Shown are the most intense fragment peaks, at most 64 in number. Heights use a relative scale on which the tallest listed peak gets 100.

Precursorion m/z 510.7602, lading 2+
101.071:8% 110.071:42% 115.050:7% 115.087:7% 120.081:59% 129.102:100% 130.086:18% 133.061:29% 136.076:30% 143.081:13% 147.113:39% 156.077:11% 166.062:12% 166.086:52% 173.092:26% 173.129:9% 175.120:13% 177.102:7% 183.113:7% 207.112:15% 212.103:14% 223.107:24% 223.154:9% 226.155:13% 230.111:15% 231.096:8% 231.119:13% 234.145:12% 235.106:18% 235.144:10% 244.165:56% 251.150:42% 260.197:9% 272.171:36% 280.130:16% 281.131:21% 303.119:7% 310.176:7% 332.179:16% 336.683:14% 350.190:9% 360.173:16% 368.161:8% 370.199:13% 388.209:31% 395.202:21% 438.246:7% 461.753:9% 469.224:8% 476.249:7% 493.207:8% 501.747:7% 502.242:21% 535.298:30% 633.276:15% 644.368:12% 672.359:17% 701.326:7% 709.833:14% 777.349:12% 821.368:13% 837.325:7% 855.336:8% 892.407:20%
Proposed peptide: KAESETMPK
Assignment confidence: 90%
Other candidates: -
Modified residues: none | Chemical formula: C42H73N11O16S | Calculated mass: 1019.4957 Da | Precursor mass error: +9.9 ppm | Explained intensity: 26% | Precursor neutral mass: 1019.506 Da | Order taken from the database: E3-E5, T6-M7
Labelled peaks:
ion	m/z
y1-H2O	129.102
y2	244.165
y1	147.113
p-NH3 2+	502.242
y8	892.407
y1-NH3	130.086
y2-H2O	226.155
y7	821.368
b7	777.349
y4	476.249
p-H2O 2+	501.747
b2-NH3	183.113

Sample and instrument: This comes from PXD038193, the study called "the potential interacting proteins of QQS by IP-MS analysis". The sample under study is from Arabidopsis thaliana. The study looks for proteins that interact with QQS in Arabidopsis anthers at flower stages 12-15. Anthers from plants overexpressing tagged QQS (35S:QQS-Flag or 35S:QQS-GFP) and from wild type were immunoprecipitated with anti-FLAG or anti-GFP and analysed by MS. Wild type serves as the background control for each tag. Anthers at flower stages 12-15 were collected; proteins were immunoprecipitated via the FLAG or GFP tag and analysed by LC-MS/MS on an LTQ instrument. Sample conditions: material: anthers; time: flower stage 12-15; genotype: wild type; extract: anti-FLAG immunoprecipitation. The digest was prepared with trypsin. The mass spectrometer used was LTQ, with HCD as the fragmentation method.